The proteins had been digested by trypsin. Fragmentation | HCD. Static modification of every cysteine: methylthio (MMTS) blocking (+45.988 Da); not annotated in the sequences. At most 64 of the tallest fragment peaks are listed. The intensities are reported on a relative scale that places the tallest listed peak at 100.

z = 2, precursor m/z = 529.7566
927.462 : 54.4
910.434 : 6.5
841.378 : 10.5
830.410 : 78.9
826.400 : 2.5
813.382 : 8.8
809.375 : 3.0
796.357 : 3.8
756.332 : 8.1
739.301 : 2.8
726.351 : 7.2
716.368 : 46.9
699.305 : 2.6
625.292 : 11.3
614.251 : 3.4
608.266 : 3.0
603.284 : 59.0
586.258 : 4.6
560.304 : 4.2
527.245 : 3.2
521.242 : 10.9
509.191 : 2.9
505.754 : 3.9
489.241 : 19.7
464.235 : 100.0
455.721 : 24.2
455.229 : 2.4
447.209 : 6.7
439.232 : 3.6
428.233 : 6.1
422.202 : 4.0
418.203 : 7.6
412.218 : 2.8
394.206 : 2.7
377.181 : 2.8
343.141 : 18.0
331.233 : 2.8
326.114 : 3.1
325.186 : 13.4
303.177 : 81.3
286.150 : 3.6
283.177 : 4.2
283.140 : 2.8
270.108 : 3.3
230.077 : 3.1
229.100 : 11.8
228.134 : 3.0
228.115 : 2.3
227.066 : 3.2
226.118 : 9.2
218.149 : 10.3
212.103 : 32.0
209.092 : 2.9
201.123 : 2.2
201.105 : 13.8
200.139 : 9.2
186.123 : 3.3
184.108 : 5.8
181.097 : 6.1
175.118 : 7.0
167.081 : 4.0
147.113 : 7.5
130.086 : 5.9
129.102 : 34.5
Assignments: 175.118 is y1 | 184.108 is internal PN-CO | 200.139 is internal NL-CO | 201.105 is a2 | 212.103 is internal PN | 228.134 is internal NL | 229.100 is b2 | 286.150 is y2-NH3 | 303.177 is y2 | 325.186 is internal PNL | 326.114 is b3-NH3 | 343.141 is b3 | 418.203 is y3 | 439.232 is internal PNLN | 455.229 is y8-H2O++ | 455.721 is y8-NH3++ | 464.235 is y8++ | 489.241 is y4 | 521.242 is parent-NH3++ | 586.258 is y5-NH3 | 603.284 is y5 | 625.292 is internal PNLNAD | 716.368 is y6 | 739.301 is b7-NH3 | 756.332 is b7 | 813.382 is y7-NH3 | 830.410 is y7 | 910.434 is y8-NH3 | 927.462 is y8
Candidate: MPNLNADQR
Assignment confidence: near certain
Alternatives: -
Mods: none
Backbone bonds with an ion: 8 of 8
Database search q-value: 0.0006
From protein: Immunoglobulin G-binding protein A (spa, P38507)
Protein positions: 53-61
Species: Staphylococcus aureus
Order not fixed by the main ion series: none